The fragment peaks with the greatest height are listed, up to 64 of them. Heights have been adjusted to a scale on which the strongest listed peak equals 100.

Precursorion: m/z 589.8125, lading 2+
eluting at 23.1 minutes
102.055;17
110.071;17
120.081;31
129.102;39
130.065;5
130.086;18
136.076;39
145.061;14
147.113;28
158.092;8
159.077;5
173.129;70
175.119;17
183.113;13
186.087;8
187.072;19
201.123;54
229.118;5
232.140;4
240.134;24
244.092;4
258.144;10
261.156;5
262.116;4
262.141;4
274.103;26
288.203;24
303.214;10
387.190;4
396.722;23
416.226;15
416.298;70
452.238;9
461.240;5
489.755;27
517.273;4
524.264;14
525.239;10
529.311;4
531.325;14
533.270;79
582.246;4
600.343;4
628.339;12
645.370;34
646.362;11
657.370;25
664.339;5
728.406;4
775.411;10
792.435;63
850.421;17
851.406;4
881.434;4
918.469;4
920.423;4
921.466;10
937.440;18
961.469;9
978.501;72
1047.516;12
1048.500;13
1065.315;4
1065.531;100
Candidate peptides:
#1 ISGEFNDLRK | high
Mods: none
Matched intensity: 77%
From protein: 2,4-dienoyl-CoA reductase [(3E)-enoyl-CoA-producing], mitochondrial (DECR1, Q16698)
Protein positions: 307-316
Protein's organism: Homo sapiens
Peaks accounted for: {"imm(E)": 102.055, "imm(F)": 120.081, "y1-H2O": 129.102, "y1-NH3": 130.086, "internal-SG": 145.061, "y1": 147.113, "internal-GE-CO": 159.077, "a2": 173.129, "b2-H2O": 183.113, "internal-GE": 187.072, "b2": 201.123, "internal-DL": 229.118, "b3-H2O": 240.134, "b3": 258.144, "internal-FN": 262.116, "internal-SGE": 274.103, "y2": 303.214, "b4": 387.190, "y6^2": 396.722, "y3": 416.298, "y7-H2O^2": 452.238, "y7^2": 461.240, "y8^2": 489.755, "y9-H2O^2": 524.264, "y4": 531.325, "y9^2": 533.270, "y5-NH3": 628.339, "y5": 645.370, "y6-NH3": 775.411, "y6": 792.435, "y8-NH3": 961.469, "y8": 978.501, "y9-H2O": 1047.516, "y9-NH3": 1048.500, "y9": 1065.531}

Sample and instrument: The biological source of the sample is Homo sapiens. Experimental condition: run type: fraction series; strain: MHCC97H; material: cells; health: hepatocellular carcinoma; method: Q Exactive, data-dependent LC-MS/MS. Fragmentation | HCD.